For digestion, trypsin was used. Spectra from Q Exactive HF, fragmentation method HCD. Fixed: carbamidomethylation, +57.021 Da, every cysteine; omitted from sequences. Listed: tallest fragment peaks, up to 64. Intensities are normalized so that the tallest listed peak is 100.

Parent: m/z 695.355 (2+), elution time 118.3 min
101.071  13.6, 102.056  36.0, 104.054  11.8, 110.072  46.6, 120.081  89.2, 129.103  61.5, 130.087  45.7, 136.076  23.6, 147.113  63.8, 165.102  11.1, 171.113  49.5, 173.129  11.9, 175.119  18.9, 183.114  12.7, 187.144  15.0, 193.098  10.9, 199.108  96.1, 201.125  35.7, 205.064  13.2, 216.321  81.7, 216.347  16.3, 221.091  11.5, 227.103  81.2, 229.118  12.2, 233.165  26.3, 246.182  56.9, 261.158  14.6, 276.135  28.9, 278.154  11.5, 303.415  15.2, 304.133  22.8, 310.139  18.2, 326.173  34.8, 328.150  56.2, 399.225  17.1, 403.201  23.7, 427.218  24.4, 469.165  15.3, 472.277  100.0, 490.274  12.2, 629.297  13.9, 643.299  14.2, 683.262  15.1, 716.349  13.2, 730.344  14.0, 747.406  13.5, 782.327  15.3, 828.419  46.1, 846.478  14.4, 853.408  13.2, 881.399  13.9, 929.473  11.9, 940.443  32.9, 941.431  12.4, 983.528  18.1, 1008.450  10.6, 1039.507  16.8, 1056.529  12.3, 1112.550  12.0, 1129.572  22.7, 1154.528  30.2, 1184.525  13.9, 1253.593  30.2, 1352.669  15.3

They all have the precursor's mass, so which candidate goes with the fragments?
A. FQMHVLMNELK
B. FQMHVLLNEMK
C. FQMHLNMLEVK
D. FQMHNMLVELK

Selected: B, FQMHVLLNEMK.

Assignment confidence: very high
Ion assignments:
ion	m/z
imm Q	101.071
imm E	102.056
imm M	104.054
imm H	110.072
imm F	120.081
y1-H2O+	129.103
y1-NH3+	130.087
y1+	147.113
b2+	276.135
y2+	278.154
b5+	643.299
y6+	747.406
y7+	846.478
b8+	983.528
b9+	1112.550